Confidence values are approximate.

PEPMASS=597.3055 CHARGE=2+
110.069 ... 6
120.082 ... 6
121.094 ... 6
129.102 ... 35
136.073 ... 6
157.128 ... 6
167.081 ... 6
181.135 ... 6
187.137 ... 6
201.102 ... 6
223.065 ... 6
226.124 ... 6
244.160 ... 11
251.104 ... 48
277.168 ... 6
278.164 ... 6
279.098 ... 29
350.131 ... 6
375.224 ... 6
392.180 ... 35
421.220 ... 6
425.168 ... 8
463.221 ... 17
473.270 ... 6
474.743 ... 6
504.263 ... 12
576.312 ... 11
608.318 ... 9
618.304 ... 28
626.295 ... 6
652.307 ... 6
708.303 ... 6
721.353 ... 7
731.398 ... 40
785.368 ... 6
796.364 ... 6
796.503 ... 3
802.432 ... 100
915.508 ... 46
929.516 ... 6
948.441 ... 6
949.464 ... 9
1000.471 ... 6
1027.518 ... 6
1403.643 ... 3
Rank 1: DYIALNEDLK 75%; DYLALNEDLK 25%
Measured neutral mass: 1192.596 Da
Identified fragments under the best match: 129.102 (y1-H2O), 251.104 (a2), 279.098 (b2), 375.224 (y3), 392.180 (b3), 463.221 (b4), 504.263 (y4), 576.312 (b5), 618.304 (y5), 731.398 (y6), 802.432 (y7), 915.508 (y8)

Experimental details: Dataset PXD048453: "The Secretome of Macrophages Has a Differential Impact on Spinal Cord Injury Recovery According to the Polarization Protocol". Organism of origin: Mus musculus. Conditioned medium concentrated on 5 kDa filters, TCA precipitated, short SDS-PAGE (GeLC), in-gel trypsin digestion; nanoLC C18 with DMSO/formic acid mobile phases on TripleTOF 6600, positive ESI, DDA and SWATH acquisition. Experimental condition: strain: C57BL/6; material: secretome (conditioned medium) of spleen-derived macrophages; medium: RPMI with 1% penicillin-streptomycin (serum-free, 12 h conditioning). Protease used: trypsin. Recorded on TripleTOF 6600.